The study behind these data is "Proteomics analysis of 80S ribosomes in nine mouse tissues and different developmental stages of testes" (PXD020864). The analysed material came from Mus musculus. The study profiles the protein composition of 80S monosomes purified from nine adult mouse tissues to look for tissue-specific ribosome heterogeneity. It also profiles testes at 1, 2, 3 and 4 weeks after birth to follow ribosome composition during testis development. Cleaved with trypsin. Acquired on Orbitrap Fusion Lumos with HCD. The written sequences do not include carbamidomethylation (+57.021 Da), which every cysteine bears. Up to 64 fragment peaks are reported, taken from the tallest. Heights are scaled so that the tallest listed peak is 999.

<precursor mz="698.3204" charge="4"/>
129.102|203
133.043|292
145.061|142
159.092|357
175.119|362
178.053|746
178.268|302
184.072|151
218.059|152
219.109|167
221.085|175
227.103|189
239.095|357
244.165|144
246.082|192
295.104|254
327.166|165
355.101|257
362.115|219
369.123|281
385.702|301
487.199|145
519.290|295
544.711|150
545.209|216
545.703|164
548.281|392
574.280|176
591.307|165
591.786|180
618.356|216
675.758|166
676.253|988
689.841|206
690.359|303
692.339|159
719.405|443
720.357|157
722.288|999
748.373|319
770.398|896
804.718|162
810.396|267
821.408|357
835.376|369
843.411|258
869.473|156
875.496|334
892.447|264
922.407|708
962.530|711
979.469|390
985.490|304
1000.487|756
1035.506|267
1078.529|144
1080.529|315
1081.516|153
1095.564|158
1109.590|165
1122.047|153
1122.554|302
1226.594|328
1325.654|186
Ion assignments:
175.119 → y1
722.288 → y6
835.376 → y7
922.407 → y8
1035.506 → y9
843.411 → y15²⁺
985.490 → y18²⁺
1078.529 → y20²⁺
1122.047 → y21²⁺
748.373 → y21³⁺
810.396 → y22³⁺
145.061 → b2
362.115 → b4
184.072 → b3-H2O
133.043 → imm. C(cam)
159.092 → imm. W
1122.554 → y21²⁺ iso1
Proposed sequence: GSGCWSSVGNIHAGKQELSIGTNCDR (probable)
Theoretical neutral mass: 2789.2610 Da
Share of listed intensity explained: 29%
Bonds covered: 11 of 25
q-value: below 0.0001